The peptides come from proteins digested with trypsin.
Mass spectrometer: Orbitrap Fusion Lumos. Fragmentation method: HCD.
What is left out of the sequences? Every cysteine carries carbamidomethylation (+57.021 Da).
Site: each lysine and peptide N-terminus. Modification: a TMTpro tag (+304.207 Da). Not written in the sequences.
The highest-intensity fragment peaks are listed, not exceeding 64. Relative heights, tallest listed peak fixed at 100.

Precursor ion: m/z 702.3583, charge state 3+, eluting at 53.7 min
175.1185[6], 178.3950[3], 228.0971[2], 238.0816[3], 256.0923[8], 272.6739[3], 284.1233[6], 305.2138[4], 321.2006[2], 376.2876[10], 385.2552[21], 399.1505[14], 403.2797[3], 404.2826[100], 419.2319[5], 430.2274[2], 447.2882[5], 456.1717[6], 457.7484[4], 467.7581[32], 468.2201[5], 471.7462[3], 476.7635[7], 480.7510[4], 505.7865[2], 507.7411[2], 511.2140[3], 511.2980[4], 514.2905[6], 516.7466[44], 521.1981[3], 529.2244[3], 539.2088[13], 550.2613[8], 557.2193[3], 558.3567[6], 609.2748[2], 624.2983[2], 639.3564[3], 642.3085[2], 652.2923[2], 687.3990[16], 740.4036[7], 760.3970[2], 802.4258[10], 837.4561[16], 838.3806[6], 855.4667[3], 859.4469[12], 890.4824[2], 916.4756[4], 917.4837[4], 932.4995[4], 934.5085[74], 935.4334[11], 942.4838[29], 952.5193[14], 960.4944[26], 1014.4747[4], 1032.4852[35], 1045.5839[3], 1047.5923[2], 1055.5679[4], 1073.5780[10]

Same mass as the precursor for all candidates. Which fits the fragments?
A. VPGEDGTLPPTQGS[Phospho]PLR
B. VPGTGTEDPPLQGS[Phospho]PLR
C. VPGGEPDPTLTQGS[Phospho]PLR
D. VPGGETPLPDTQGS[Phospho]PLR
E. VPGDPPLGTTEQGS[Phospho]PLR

A, that is, VPGEDGTLPPTQGS[Phospho]PLR.

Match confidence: confident, 99%
Identified fragments: 175.1185 -> y1+, 385.2552 -> y3+, 609.2748 -> y5+, 838.3806 -> y7+, 935.4334 -> y8+, 468.2201 -> y8++, 1032.4852 -> y9+, 516.7466 -> y9++, 404.2826 -> b1+, 558.3567 -> b3+, 687.3990 -> b4+, 802.4258 -> b5+, 859.4469 -> b6+, 960.4944 -> b7+, 1073.5780 -> b8+, 511.2980 -> y5-H3PO4+, 639.3564 -> y6-H3PO4+, 740.4036 -> y7-H3PO4+, 837.4561 -> y8-H3PO4+, 419.2319 -> y8-H3PO4++, 934.5085 -> y9-H3PO4+, 1014.4747 -> y9-H2O+, 467.7581 -> y9-H3PO4++, 507.7411 -> y9-H2O++, 1047.5923 -> y10-H3PO4+, 942.4838 -> b7-H2O+, 1055.5679 -> b8-H2O+, 376.2876 -> a1+, 932.4995 -> a7+, 1045.5839 -> a8+, 284.1233 -> PGE internal, 399.1505 -> PGED internal, 456.1717 -> PGEDG internal, 557.2193 -> PGEDGT internal, 305.2138 -> intact tag